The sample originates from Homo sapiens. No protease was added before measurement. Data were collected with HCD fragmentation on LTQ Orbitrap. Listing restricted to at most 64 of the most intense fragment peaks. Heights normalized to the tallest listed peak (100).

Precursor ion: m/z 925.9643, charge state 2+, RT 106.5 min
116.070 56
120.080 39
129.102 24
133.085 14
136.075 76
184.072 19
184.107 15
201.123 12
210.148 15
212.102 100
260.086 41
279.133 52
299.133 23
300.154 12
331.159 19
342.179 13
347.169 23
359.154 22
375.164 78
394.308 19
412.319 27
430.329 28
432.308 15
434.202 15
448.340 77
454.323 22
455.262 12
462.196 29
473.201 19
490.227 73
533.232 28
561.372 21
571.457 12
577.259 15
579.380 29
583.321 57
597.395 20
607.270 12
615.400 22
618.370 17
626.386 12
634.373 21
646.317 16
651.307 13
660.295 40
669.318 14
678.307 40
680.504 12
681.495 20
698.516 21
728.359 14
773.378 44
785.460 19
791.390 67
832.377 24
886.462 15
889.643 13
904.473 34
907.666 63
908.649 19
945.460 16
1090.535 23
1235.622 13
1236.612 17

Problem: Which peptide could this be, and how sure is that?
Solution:
1) SGDVFTALIGEIASPNYP (0.99)

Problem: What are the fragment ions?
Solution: 116.070 -> y1; 120.080 -> F immonium; 136.075 -> Y immonium; 260.086 -> b3; 279.133 -> y2; 299.133 -> int(SPN); 300.154 -> int(IGE); 331.159 -> a4; 359.154 -> b4; 375.164 -> y3-H2O; 462.196 -> int(SPNY); 473.201 -> y4-NH3; 490.227 -> y4; 577.259 -> y5; 607.270 -> b6; 660.295 -> b7-H2O; 678.307 -> b7; 773.378 -> b8-H2O; 791.390 -> b8; 886.462 -> b9-H2O; 904.473 -> b9; 1090.535 -> b11

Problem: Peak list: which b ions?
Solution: b3, b4, b6, b7, b8, b9 and b11.

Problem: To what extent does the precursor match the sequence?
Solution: theoretical_mz=925.9622; error=+2.3 ppm.

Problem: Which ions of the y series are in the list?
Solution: y1, y2, y4 and y5.

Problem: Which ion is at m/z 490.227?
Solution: At m/z 490.227: y4, corresponding to the last 4 residues (PNYP), charge 1+.